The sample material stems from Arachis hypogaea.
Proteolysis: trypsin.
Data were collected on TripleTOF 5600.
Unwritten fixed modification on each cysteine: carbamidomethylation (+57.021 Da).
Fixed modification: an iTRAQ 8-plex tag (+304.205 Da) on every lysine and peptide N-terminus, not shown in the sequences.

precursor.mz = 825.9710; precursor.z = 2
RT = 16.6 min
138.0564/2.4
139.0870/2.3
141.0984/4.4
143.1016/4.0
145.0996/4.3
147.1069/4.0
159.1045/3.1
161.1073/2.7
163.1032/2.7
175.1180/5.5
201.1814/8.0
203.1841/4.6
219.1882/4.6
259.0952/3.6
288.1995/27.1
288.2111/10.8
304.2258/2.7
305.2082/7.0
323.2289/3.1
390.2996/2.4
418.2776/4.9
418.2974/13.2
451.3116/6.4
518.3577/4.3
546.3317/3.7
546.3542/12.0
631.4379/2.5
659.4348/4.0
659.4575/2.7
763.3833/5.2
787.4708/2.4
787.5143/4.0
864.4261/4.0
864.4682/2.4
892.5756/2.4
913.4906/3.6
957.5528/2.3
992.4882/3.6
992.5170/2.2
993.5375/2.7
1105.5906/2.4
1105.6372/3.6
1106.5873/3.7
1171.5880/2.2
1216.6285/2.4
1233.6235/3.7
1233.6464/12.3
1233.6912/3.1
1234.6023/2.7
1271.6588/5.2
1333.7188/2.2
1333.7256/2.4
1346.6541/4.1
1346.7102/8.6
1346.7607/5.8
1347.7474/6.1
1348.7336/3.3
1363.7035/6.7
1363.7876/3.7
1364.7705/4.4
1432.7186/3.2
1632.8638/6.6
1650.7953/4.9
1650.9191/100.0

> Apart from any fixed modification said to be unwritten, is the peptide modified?
Negative.

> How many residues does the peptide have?
The peptide is 12 residues long.

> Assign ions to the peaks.
175.1180 -> y1, 288.1995 -> y2, 763.3833 -> y7, 864.4261 -> y8, 992.4882 -> y9, 1105.5906 -> y10, 1233.6464 -> y11, 418.2974 -> b1, 546.3542 -> b2, 659.4348 -> b3, 1363.7035 -> b10, 1216.6285 -> y11-NH3, 957.5528 -> b6-H2O, 1346.7102 -> b10-NH3, 390.2996 -> a1, 518.3577 -> a2, 631.4379 -> a3, 1650.9191 -> precursor, 305.2082 -> intact tag

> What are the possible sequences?
LQIQTSTATDLR 99%